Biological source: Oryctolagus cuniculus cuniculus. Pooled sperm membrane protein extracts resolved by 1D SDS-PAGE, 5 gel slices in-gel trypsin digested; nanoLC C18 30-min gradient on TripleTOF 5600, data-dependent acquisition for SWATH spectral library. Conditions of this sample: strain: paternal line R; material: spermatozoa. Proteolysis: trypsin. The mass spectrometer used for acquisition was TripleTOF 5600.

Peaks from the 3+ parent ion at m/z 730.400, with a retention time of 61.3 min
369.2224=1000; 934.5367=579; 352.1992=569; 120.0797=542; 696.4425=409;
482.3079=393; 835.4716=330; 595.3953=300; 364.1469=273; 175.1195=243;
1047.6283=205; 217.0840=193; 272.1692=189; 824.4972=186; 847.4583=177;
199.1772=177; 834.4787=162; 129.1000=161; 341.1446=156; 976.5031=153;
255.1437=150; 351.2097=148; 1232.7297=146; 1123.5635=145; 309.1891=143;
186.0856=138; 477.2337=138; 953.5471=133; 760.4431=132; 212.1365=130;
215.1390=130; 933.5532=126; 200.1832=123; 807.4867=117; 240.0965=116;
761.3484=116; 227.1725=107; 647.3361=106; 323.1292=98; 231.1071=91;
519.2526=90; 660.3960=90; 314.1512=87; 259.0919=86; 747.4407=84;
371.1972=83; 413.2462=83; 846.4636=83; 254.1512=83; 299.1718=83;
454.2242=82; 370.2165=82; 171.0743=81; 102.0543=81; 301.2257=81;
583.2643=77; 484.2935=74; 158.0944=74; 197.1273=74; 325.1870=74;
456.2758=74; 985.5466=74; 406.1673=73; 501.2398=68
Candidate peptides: {"TDFIKIEEFLEQTLIPPR": "99%"}
Mods: none | Elemental formula: C102H161N23O30 | Calculated mass: 2188.1780 Da | Cleavages seen: 14 of 17 | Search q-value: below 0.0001 | Observed mass: 2188.178 Da | Order taken from the database: T1-D2, K5-E7
Ions assigned: {"y1 +R": 175.1195, "y2 +P": 272.1692, "y3 +P": 369.2224, "y4 +I": 482.3079, "y5 +L": 595.3953, "y6 +T": 696.4425, "y7 +Q": 824.4972, "y8 +E": 953.5471, "b2 +TD": 217.0840, "b3 +F": 364.1469, "b4 +I": 477.2337, "b7 +KIE": 847.4583, "b8 +E": 976.5031, "b9 +F": 1123.5635, "y1-NH3": 158.0944, "y2-NH3": 255.1437, "y3-NH3": 352.1992, "y7-NH3": 807.4867, "internal TL-H2O": 197.1273, "internal TL": 215.1390, "internal EE": 259.0919, "immonium E": 102.0543, "immonium F": 120.0797}